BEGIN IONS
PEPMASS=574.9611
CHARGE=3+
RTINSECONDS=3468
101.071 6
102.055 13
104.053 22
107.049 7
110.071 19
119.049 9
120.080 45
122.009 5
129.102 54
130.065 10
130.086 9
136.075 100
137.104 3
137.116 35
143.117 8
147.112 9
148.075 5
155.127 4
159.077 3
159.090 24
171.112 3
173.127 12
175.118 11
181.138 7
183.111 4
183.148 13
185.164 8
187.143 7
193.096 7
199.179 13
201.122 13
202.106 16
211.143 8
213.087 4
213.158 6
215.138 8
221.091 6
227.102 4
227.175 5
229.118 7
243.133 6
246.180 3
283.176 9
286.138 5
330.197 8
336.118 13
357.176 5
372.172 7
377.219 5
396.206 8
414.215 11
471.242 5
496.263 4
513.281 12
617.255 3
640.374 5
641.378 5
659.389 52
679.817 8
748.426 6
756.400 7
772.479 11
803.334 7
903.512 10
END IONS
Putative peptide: YGDLANWMIPGKMVK
Posterior probability: 99%
Lower-ranked matches: -
Mods: none | Chemical formula: C79H123N19O20S2 | Calculated monoisotopic mass: 1721.8633 Da | Precursor mass error: -1.1 ppm | Explained intensity: 50% | Cleavages seen: 8 of 14 | From protein: Succinyl-CoA:3-ketoacid coenzyme A transferase 1, mitochondrial (OXCT1, P55809) | Neutral mass: 1721.861 Da | Order not fixed by the main ion series: Y1-G2, L4-W7, P10-K12
Peak identities:
147.112	y1
246.180	y2
377.219	y3
659.389	y6
330.197	y6 2+
772.479	y7
903.512	y8
221.091	b2
336.118	b3
129.102	y1-H2O
130.086	y1-NH3
617.255	b6-NH3
803.334	b7-NH3
193.096	a2
283.176	int. PGK
286.138	int. GDL
357.176	int. GDLA
414.215	int. PGKM
513.281	int. PGKMV
104.053	M immonium
136.075	Y immonium
159.090	W immonium

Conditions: The sample is from Homo sapiens. Recorded for this sample: material: cell lysate; method: SILAC, Q Exactive; silac pair: MCF-10A vs MCF-7. The enzyme used for digestion was trypsin. Fragmented by HCD.